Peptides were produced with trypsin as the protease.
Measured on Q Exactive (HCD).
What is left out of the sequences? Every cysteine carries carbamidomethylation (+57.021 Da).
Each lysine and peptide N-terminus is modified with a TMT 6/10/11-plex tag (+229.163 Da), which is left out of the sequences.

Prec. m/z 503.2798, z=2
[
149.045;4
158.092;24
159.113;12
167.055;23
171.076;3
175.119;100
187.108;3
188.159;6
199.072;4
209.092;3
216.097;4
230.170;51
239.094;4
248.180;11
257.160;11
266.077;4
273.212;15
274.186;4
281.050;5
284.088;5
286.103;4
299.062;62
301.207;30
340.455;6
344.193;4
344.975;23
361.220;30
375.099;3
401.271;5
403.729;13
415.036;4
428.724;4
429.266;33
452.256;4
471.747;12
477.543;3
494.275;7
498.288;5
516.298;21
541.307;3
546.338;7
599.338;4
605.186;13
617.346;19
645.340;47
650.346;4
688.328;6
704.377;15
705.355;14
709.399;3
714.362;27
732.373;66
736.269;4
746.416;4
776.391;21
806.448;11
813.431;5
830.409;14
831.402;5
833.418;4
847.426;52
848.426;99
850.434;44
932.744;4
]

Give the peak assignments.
{"y1 +R": 175.119, "y2 +V": 274.186, "y3 +S": 361.220, "y6 +QSE": 705.355, "b1 +A": 301.207, "b2 +Q": 429.266, "b3 +S": 516.298, "b4 +E": 645.340, "b5 +S": 732.373, "y1-NH3": 158.092, "y2-NH3": 257.160, "y3-NH3": 344.193, "y6-NH3": 688.328, "b3-H2O": 498.288, "b5-H2O": 714.362, "b6-H2O": 813.431, "a1": 273.212, "a2": 401.271, "a4": 617.346, "a5": 704.377, "p-H2O²⁺": 494.275, "int SV-CO": 159.113, "int SV": 187.108, "int QS": 216.097, "whole tag": 230.170}

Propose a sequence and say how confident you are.
AQSESVR (firm)

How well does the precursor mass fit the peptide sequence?
The calculated m/z equals 503.2800; accordingly, the error equals -0.3 ppm.

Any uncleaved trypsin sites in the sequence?
None were missed.

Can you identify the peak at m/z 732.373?
m/z 732.373, ion b5, the first 5 residues (AQSES), charge 1+.